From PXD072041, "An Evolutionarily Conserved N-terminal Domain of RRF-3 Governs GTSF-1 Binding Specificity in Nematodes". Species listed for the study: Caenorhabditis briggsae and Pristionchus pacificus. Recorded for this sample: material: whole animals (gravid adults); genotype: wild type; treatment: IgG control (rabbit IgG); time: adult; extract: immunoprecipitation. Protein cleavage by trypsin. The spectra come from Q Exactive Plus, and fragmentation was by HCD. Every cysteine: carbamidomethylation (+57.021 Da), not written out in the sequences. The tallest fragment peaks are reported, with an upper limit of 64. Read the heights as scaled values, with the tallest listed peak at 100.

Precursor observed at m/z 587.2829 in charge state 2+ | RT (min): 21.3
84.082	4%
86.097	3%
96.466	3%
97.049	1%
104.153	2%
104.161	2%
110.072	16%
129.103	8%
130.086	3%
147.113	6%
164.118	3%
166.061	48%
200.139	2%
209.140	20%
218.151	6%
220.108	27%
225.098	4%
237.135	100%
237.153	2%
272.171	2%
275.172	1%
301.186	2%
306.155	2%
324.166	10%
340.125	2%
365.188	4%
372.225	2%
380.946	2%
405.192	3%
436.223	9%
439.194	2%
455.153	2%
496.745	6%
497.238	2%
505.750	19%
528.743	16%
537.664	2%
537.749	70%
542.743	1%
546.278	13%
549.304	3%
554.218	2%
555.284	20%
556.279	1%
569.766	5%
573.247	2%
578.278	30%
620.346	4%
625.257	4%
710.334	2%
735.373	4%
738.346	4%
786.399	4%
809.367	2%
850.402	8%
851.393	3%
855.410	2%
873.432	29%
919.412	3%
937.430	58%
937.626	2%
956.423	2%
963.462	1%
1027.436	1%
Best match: VHSDDAIAM[+15.9949]AK
Confidence: 0.99
Modified residues: oxidation on M9; Chemical formula: C48H80N14O18S; Backbone bonds with an ion: 10 of 10; Neutral mass: 1172.551 Da
Explained peaks: immonium K-NH3 at 84.082 | immonium L/I at 86.097 | immonium H at 110.072 | y1-H2O at 129.103 | y1-NH3 at 130.086 | y1 at 147.113 | y2-H2O at 200.139 | a2 at 209.140 | y2 at 218.151 | int(HS) at 225.098 | b2 at 237.135 | y3-CH4SO at 301.186 | b3-H2O at 306.155 | b3 at 324.166 | int(HSD) at 340.125 | y3 at 365.188 | y4-CH4SO at 372.225 | b8++ at 405.192 | y4 at 436.223 | b4 at 439.194 | int(HSDD) at 455.153 | y10-CH4SO++ at 505.750 | y10-H2O++ at 528.743 | y10++ at 537.749 | y5 at 549.304 | b5 at 554.218 | parent-CH4SO++ at 555.284 | parent-H2O++ at 578.278 | y6 at 620.346 | b6 at 625.257 | y7 at 735.373 | b7 at 738.346 | y8-CH4SO at 786.399 | b8 at 809.367 | y8 at 850.402 | y9-CH4SO at 873.432 | y9-H2O at 919.412 | y9 at 937.430 | b9 at 956.423 | b10 at 1027.436